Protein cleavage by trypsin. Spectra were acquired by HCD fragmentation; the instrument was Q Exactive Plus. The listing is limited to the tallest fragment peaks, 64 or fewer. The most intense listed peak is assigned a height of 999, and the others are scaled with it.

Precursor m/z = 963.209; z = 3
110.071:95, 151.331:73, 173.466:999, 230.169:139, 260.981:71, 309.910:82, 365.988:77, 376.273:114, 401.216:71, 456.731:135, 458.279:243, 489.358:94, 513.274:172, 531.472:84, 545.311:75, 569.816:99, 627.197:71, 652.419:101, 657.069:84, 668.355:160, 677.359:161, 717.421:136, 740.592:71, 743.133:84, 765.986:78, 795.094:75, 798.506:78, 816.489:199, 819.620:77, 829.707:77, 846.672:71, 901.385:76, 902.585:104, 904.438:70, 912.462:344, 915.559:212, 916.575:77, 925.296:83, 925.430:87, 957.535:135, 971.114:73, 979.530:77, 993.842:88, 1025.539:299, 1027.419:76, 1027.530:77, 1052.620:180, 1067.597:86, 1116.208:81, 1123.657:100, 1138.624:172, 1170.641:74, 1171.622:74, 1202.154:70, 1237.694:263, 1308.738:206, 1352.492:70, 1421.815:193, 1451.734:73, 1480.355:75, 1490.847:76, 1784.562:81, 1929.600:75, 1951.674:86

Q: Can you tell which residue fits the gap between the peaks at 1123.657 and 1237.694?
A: Measured gap 114.037 versus residue mass 114.043: a match to asparagine (N).

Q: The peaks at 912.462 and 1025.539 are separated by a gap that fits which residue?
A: Difference 113.077, in line with leucine or isoleucine (L/I) (residue mass 113.084).

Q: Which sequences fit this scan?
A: (tmt)-LDPNDQLINTLLANAHVVLQLSTR - firm

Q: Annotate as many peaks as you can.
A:
- 110.071: imm. H
- 230.169: intact tag
- 458.279: b2
- 717.421: y6
- 816.489: y7
- 912.462: b6
- 915.559: y8
- 957.535: precursor-NH3³⁺
- 1025.539: b7
- 1052.620: y9
- 1123.657: y10
- 1138.624: b8
- 1237.694: y11
- 1308.738: y12
- 1421.815: y13

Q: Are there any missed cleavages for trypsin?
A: Zero missed sites.

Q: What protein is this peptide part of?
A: Trehalose synthase-like protein (CTHT_0019540, G0S338, Chaetomium thermophilum), residues 847 to 870.

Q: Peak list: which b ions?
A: b2, b6, b7 and b8.

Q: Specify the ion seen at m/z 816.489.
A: The ion at m/z 816.489 is y7, corresponding to the last 7 residues (VLQLSTR), charge 1+.